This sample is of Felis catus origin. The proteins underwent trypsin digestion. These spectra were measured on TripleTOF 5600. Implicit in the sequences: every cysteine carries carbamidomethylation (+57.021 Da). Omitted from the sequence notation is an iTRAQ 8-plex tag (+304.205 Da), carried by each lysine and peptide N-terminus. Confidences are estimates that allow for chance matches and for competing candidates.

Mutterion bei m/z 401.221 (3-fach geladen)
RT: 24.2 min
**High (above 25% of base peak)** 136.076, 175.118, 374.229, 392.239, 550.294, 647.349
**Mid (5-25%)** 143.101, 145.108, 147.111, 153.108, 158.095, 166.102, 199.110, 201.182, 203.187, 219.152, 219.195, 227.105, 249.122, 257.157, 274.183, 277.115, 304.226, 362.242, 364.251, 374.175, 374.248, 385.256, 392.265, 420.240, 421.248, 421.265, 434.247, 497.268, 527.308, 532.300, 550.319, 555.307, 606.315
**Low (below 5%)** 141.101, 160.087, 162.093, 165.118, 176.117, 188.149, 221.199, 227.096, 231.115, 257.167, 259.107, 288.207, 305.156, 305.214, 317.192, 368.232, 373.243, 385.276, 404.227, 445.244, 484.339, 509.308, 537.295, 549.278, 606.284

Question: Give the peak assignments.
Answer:
  175.118 y1 +R
  274.183 y2 +V
  421.248 y3 +F
  550.294 y4 +E
  647.349 y5 +P
  392.239 b1 +S
  555.307 b2 +Y
  158.095 y1-17
  257.157 y2-17
  404.227 y3-17
  537.295 b2-18
  364.251 a1
  527.308 a2
  249.122 int EF-28
  259.107 int EF-18
  277.115 int EF
  136.076 imm(Y)

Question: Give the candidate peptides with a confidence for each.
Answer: SYPEFVR [very strong, 99%]